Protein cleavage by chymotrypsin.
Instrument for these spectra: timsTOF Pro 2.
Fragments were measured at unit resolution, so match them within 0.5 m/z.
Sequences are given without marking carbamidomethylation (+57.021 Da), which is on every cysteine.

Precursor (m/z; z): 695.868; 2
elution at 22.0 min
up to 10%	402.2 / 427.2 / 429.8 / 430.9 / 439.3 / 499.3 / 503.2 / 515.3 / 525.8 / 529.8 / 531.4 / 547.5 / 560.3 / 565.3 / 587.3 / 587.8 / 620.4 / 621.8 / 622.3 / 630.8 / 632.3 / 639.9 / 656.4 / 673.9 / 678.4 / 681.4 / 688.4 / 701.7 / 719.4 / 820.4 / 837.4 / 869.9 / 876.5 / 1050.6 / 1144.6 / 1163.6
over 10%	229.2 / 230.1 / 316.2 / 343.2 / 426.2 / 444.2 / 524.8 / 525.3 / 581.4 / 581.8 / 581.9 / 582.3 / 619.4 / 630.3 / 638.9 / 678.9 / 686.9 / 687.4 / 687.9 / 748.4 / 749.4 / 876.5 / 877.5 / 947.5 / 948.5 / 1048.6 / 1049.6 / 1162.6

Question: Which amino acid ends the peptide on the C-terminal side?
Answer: L/I (leucine or isoleucine).

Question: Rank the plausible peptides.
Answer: NDITAKERFSPL
Confidence in the match: very high, 99%

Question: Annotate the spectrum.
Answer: 229.2 [y2], 230.1 [b2], 316.2 [y3], 343.2 [b3], 426.2 [b4-H2O], 429.8 [y7-H2O++], 444.2 [b4], 515.3 [b5], 524.8 [y9++], 581.4 [y10++], 619.4 [y5], 620.4 [y5 isotope], 638.9 [y11++], 686.9 [p-H2O++], 748.4 [y6], 876.5 [y7], 947.5 [y8], 948.5 [y8 isotope], 1048.6 [y9], 1049.6 [y9 isotope], 1162.6 [b10], 1163.6 [b10 isotope]

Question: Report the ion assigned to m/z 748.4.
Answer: The ion at m/z 748.4 is y6, corresponding to the last 6 residues (ERFSPL), charge 1+.

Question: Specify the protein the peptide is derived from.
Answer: ATP synthase peripheral stalk subunit OSCP, mitochondrial (ATP5PO, P48047), residues 93 to 104.

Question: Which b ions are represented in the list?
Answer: b2, b3, b4, b5 and b10.

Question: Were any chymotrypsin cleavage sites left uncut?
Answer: 1; cleavage was missed after F9.